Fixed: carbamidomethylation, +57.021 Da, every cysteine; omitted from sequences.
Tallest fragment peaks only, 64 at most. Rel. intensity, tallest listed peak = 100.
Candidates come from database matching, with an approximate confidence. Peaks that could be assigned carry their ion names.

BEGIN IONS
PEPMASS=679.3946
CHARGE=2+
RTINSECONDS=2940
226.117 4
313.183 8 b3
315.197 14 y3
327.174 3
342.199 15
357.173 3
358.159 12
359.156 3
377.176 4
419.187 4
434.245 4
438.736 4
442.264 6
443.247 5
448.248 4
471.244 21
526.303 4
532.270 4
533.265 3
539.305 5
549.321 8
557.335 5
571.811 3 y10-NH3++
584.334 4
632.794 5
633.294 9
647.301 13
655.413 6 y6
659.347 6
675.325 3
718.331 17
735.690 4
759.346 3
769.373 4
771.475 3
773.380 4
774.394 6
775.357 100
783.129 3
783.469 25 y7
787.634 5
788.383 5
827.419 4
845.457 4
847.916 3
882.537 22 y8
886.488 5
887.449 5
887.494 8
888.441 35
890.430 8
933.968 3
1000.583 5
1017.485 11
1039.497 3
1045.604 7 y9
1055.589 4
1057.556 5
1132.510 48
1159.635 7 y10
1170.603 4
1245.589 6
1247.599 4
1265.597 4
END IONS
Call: VVNYVQQIVAPK (confidence 0.99)
Error: -1.4 ppm | Matched intensity: 16% | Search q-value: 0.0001 | Species: Homo sapiens | Neutral mass: 1356.775 Da

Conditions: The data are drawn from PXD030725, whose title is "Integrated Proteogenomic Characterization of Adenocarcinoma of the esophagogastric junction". Sample source (organism): Homo sapiens. Recorded for this sample: material: esophagogastric junction tissue. The peptides come from proteins digested with trypsin. The measurements were made on autoflex.